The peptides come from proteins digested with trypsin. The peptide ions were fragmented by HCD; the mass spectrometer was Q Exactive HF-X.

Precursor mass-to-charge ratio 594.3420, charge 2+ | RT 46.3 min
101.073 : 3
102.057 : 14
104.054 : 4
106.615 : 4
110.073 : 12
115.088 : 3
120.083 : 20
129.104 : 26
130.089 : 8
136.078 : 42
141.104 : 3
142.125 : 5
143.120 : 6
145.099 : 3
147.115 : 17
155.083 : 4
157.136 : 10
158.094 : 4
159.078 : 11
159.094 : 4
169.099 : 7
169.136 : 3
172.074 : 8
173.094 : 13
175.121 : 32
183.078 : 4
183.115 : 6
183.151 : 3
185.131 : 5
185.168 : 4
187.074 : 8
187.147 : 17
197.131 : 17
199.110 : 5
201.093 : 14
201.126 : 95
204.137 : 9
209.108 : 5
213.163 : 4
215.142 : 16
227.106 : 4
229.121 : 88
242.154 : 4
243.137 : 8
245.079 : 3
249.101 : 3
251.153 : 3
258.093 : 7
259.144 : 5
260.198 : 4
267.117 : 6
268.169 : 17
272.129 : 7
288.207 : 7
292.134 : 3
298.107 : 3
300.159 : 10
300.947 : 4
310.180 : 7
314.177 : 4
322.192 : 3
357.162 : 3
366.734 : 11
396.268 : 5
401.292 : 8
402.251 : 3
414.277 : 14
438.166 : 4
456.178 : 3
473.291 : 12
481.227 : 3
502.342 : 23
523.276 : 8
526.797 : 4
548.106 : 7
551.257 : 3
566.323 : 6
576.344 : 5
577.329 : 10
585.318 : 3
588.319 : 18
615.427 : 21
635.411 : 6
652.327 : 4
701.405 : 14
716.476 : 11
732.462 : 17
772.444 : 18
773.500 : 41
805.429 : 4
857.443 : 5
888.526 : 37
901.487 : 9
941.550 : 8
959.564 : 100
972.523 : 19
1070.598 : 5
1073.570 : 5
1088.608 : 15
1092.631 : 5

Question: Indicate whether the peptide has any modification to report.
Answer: The answer is no.

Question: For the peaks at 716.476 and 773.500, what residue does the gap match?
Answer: Observed difference: 57.024. Matching residue: glycine (G). Residue mass: 57.021.

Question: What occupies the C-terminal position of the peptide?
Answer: Arginine, i.e. R.

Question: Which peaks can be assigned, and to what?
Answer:
175.121 → y1
288.207 → y2
401.292 → y3
502.342 → y4
615.427 → y5
716.476 → y6
773.500 → y7
888.526 → y8
959.564 → y9
1088.608 → y10
229.121 → b2
300.159 → b3
158.094 → y1-NH3
941.550 → y9-H2O
1070.598 → y10-H2O
201.126 → a2
159.078 → internal GT
187.074 → internal AD
187.147 → internal TI-CO
197.131 → internal TI-H2O
215.142 → internal TI
102.057 → E immonium

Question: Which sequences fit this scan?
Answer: VEADGTITLIR, confident, 99%

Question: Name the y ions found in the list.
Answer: y1, y2, y3, y4, y5, y6, y7, y8, y9 and y10.

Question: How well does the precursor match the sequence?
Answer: +11.5 ppm, based on a calculated m/z of 594.3352.

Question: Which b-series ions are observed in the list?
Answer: b2 and b3.